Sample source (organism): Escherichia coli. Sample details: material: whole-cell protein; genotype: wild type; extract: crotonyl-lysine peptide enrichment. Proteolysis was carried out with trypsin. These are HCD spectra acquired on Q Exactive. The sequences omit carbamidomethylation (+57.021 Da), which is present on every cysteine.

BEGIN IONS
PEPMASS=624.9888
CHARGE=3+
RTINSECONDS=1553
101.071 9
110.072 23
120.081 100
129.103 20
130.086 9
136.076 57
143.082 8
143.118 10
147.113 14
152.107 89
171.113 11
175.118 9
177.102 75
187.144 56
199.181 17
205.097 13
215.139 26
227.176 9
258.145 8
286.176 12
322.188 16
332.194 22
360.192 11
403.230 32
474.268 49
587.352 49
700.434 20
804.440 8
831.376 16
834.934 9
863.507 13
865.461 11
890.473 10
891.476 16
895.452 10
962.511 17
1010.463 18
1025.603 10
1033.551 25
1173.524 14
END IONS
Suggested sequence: GFNVDHSGK[Crotonyl]YLIAAGQK (prob. 0.99)
Modifications: crotonylation on K9
Formula: C85H129N23O25
Calculated mass: 1871.9530 Da
Precursor error: -4.5 ppm
Intensity explained: 63%
Taxon: Escherichia coli
Stretches of unproven order: G1-F2, N3-K9, G15-Q16
Fragment matches: 101.071 (immonium Q) | 110.072 (immonium H) | 120.081 (immonium F) | 129.103 (y1-H2O) | 130.086 (y1-NH3) | 136.076 (immonium Y) | 143.082 (internal-AA) | 147.113 (y1) | 177.102 (a2) | 199.181 (internal-LI-CO) | 205.097 (b2) | 227.176 (internal-LI) | 258.145 (y2-NH3) | 332.194 (y3) | 360.192 (internal-K[Crotonyl]Y) | 403.230 (y4) | 474.268 (y5) | 587.352 (y6) | 700.434 (y7) | 834.934 (y15 2+) | 863.507 (y8) | 1010.463 (b9) | 1173.524 (b10)